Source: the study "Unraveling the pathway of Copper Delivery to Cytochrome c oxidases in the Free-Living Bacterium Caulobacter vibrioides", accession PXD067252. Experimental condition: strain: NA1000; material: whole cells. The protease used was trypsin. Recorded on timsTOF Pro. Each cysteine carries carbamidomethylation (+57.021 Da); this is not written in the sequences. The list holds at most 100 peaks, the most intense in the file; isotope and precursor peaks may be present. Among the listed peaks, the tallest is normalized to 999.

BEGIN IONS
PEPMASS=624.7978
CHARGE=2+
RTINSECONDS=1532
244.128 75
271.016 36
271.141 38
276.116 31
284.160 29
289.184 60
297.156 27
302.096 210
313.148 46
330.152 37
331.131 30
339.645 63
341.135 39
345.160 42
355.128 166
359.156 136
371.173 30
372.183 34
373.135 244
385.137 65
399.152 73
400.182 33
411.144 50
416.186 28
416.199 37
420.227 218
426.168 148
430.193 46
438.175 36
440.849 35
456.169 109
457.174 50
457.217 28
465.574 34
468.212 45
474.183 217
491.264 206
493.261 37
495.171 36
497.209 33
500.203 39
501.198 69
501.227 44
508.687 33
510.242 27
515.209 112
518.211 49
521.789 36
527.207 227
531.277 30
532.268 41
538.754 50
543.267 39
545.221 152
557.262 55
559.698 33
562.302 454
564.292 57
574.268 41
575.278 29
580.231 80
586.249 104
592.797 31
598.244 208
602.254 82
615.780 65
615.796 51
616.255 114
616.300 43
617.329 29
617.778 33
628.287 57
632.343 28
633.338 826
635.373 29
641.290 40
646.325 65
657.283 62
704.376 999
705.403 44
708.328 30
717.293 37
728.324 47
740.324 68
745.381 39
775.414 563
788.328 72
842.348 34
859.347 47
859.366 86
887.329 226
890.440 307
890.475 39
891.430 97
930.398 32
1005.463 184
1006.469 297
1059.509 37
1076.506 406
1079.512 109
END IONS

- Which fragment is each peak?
  704.38: y8
633.34: y7
775.41: y9
562.30: y6
1076.51: y12
890.44: y10
373.14: int. AADD
527.21: b6-18
420.23: y4
474.18: b5
302.10: int. ADD
598.24: b7-18
491.26: y5
1005.46: y11
545.22: b6
359.16: b4
616.26: b7
456.17: b5-18
244.13: b3
740.32: b9-18
289.18: y3
615.80: parent-18^2+
457.17: b5-18 isotope
538.75: y12^2+
616.30: parent-18^2+ isotope
345.16: int. AAAM
574.27: y13^2+

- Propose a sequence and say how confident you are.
  TAADDAAAAAMAAK
Match probability: 99%
Other possibilities: nothing close